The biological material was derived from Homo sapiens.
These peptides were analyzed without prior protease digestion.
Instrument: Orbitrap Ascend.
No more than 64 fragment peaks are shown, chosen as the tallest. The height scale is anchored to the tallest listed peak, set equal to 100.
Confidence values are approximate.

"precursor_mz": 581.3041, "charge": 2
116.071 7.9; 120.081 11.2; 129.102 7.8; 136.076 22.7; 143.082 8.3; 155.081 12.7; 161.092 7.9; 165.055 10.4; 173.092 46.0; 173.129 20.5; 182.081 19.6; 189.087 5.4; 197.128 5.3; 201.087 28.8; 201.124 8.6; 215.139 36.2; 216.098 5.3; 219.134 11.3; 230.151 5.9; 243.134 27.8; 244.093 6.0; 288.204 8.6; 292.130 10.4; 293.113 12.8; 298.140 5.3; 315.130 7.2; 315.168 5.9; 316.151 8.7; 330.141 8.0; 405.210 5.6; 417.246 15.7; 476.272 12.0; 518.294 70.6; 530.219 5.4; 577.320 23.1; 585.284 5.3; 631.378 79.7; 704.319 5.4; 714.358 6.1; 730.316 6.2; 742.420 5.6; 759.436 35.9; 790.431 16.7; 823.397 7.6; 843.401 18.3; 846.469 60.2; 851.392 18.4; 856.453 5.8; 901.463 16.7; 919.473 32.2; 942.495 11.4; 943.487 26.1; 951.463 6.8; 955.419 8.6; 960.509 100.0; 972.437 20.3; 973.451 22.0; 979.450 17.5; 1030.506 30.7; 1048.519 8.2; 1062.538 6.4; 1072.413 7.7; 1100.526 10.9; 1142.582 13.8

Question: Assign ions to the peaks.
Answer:
m/z 219.134: y2
m/z 476.272: y4
m/z 577.320: y5
m/z 790.431: y7
m/z 919.473: y8
m/z 1048.519: y9
m/z 243.134: b2
m/z 585.284: b5
m/z 1030.506: b9
m/z 201.124: y2-H2O
m/z 901.463: y8-H2O
m/z 215.139: a2
m/z 315.168: internal NVT

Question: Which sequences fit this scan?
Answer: LEENVTKESI, 99%
Likely also present: STEERTFQY [z=2] - y1 182.081, b2 189.087, b6 704.319, y5 714.358, y6 843.401, b7 851.392, y7 972.437, b8 979.450